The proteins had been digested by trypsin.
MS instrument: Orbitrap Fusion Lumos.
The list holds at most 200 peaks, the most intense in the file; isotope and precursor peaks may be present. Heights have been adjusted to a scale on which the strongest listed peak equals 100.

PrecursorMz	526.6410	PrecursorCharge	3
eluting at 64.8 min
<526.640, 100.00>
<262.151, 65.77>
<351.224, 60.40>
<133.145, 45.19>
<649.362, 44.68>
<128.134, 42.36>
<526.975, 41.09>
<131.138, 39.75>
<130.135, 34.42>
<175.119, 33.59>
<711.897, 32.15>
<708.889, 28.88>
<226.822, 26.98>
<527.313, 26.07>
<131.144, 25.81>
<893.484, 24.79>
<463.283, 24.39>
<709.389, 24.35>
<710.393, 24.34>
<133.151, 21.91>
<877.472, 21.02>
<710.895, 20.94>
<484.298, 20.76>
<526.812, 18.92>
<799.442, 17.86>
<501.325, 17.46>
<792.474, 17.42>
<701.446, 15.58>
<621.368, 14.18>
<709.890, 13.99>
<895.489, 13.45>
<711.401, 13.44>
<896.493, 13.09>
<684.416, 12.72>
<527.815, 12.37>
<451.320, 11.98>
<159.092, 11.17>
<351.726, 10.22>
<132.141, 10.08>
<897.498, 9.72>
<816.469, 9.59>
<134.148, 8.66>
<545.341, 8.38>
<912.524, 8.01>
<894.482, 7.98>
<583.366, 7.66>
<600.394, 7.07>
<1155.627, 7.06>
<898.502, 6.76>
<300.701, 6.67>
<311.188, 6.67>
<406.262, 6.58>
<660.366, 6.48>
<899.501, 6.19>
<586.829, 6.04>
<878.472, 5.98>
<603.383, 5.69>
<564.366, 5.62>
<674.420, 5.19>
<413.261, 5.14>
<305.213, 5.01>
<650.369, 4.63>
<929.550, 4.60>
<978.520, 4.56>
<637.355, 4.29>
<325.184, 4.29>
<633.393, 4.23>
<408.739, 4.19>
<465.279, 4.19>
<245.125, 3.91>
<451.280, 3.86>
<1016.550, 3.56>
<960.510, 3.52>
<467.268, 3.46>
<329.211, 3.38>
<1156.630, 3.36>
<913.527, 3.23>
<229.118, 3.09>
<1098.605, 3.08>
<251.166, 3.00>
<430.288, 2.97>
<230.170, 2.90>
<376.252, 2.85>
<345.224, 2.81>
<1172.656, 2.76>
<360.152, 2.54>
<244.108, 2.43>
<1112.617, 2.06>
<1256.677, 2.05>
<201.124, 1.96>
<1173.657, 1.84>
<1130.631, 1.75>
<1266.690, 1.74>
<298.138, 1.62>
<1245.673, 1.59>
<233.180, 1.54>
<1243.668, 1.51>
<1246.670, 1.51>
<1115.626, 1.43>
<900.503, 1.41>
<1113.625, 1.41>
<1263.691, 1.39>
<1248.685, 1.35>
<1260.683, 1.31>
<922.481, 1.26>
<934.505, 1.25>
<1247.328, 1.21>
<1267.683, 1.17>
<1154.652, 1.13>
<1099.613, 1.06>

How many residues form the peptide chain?
Peptide length = 11 residues.

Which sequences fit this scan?
(+304.21)-TGWLDTVAVRR
Reliability: secure, 99%

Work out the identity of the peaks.
reporter 128.134, reporter 130.135, reporter 131.138, reporter 131.144, reporter 132.141, reporter 133.145, reporter 133.151, reporter 134.148, Imm-W 159.092, y1 175.119, TV internal 201.124, LD internal 229.118, GW internal 244.108, y4²⁺ 251.166, y5²⁺ 300.701, intact tag 305.213, y6²⁺ 351.224, y6²⁺ M+1 351.726, b1 406.262, y7²⁺ 408.739, y3-NH3 413.261, y3 430.288, b2 463.283, y8²⁺ 465.279, y4-NH3 484.298, y4 501.325, prec³⁺ 526.640, prec³⁺ M+1 526.975, prec³⁺ M+2 527.313, y5-NH3 583.366, y10²⁺ 586.829, y5 600.394, a3 621.368, b3 649.362, b3 M+1 650.369, y6-NH3 684.416, y6 701.446, y7-NH3 799.442, y7 816.469, b5 877.472, b5 M+1 878.472, y8-NH3 912.524, y8-NH3 M+1 913.527, y8 929.550, b6-H2O 960.510, b6 978.520, y9-NH3 1098.605, y9-NH3 M+1 1099.613, y9 1115.626, y10-H2O 1154.652, y10-NH3 1155.627, y10-NH3 M+1 1156.630, y10 1172.656, y10 M+1 1173.657